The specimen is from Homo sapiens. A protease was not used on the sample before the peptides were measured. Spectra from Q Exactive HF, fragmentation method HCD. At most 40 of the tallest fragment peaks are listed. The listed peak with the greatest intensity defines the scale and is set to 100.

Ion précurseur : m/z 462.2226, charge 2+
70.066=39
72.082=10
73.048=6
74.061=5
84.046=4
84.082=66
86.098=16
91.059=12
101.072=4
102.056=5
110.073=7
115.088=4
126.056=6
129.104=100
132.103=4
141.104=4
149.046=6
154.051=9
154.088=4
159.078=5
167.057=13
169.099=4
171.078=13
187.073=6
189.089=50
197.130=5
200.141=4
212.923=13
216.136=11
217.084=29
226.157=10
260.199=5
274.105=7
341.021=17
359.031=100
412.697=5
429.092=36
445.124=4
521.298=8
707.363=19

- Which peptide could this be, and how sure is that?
  #1 SEGESSSKL - firm, 99%

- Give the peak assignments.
  84.046 [E-H2O immonium] | 84.082 [K-NH3 immonium] | 86.098 [L/I immonium] | 102.056 [E immonium] | 132.103 [y1] | 189.089 [a2] | 217.084 [b2] | 260.199 [y2] | 274.105 [b3] | 521.298 [y5] | 707.363 [y7]